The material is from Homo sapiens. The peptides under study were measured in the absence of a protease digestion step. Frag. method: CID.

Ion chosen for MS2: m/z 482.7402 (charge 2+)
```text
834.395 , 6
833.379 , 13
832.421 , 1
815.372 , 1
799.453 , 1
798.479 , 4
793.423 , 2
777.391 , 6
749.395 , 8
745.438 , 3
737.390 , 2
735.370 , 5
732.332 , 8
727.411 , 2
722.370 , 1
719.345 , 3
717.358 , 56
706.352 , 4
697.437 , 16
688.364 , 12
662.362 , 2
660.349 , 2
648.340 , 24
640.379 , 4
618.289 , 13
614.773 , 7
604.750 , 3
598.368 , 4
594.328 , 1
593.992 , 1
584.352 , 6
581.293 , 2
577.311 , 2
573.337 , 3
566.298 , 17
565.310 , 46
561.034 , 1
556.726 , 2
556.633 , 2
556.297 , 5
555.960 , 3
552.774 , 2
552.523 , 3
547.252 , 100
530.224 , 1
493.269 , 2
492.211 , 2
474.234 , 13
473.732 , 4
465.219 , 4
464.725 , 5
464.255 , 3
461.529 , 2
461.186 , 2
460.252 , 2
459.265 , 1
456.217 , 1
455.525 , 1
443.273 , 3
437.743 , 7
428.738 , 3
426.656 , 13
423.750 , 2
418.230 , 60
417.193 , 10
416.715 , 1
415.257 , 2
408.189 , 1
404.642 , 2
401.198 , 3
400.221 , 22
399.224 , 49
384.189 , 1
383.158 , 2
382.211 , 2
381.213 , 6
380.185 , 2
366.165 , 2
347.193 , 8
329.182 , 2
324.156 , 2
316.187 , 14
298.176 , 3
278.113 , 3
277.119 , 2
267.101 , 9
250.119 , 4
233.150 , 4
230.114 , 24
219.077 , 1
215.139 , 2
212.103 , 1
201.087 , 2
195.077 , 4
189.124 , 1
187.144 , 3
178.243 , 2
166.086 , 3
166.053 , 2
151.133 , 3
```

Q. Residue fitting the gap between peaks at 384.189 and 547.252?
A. Delta = 163.063; match: tyrosine (Y) (residue mass 163.063).

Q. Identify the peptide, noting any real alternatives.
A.
1. TQPGYANTL [very strong, 99%]

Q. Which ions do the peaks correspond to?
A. b(5) at 547.252 | y(4) at 418.230 | y(7)-H2O at 717.358 | b(2) at 230.114 | y(4)-H2O at 400.221 | b(6) at 618.289 | b(8) at 833.379 | y(3) at 347.193 | b(7) at 732.332 | y(7) at 735.370 | precursor-H2O^2+ at 473.732 | y(2) at 233.150 | y(2)-H2O at 215.139 | y(3)-H2O at 329.182 | y(5) at 581.293 | b(8)-H2O at 815.372 | b(4) at 384.189 | b(2)-H2O at 212.103 | b(5)-NH3 at 530.224

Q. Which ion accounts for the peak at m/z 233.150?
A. The peak at m/z 233.150 is y(2): the last 2 residues (TL), charge 1+.